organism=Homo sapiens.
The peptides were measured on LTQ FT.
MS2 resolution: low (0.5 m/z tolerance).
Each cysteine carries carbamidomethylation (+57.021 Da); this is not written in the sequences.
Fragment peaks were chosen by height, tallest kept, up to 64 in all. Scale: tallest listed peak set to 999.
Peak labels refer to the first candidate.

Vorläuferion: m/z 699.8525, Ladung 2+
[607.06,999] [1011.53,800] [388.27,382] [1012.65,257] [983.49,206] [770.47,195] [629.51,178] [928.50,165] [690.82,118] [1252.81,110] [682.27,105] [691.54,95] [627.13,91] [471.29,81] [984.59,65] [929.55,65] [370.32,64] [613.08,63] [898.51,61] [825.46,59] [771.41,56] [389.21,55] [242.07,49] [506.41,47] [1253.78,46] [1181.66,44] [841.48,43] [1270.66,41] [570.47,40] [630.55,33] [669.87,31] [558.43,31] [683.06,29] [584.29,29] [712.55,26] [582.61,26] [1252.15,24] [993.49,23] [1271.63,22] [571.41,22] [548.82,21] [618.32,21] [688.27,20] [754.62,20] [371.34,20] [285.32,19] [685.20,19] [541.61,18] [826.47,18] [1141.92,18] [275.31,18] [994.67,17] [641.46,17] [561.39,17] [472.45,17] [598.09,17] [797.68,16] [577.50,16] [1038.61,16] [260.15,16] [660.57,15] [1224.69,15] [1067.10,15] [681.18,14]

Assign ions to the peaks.
- 1011.53: b11
- 388.27: y4
- 1012.65: b11+i
- 983.49: a11
- 690.82: parent-H2O²⁺
- 1252.81: b14 or y13-H2O
- 627.13: b14²⁺ or y13-H2O²⁺
- 370.32: y4-H2O
- 898.51: b10
- 389.21: y4+i
- 242.07: b3
- 841.48: b9
- 1270.66: y13
- 558.43: y6
- 584.29: b6
- 993.49: b11-H2O
- 1271.63: y13+i
- 371.34: y4-H2O+i
- 994.67: b11-H2O+i

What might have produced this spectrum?
GAP(ox)GERGP(ox)SGLAGP(ox)K, 99%